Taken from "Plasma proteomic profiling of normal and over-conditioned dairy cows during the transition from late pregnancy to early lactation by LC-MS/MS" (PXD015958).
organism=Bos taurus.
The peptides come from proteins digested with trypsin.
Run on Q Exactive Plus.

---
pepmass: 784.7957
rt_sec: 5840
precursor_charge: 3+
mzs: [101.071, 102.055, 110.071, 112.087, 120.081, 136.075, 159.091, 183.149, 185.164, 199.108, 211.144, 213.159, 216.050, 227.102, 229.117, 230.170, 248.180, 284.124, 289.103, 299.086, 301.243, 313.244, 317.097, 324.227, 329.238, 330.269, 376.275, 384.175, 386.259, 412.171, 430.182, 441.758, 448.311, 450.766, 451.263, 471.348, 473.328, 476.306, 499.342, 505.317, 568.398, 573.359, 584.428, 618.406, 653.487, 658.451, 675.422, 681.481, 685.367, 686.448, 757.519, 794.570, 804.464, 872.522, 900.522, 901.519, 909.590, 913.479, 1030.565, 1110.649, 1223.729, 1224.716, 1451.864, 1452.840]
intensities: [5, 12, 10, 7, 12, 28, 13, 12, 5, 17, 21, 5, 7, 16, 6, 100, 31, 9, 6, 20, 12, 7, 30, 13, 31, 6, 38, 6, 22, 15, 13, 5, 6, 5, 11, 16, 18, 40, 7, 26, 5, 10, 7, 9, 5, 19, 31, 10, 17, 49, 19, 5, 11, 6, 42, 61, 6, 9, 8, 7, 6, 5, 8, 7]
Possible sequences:
  [TMT6plex]-DTIIK[Succinyl]PLLVEPEGLEK[TMT6plex] [probable, 90%]
Calculated mass: 2351.3605 Da
Error: +2.0 ppm
Bonds covered: 9 of 15
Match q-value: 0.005
Species: Bos taurus
Observed mass: 2351.365 Da
Order not fixed by the main ion series: D1-K5, P6-L7, L8-V9
Marked peaks: y1 376.275 | y2 505.317 | y3 618.406 | y4 675.422 | y5 804.464 | y6 901.519 | y6(2+) 451.263 | y7 1030.565 | y11 1452.840 | b5 900.522 | b5(2+) 450.766 | b7 1110.649 | b10 1451.864 | b5-H2O(2+) 441.758 | int(PEG) 284.124 | int(PLL) 324.227 | imm. E 102.055 | intact tag 230.170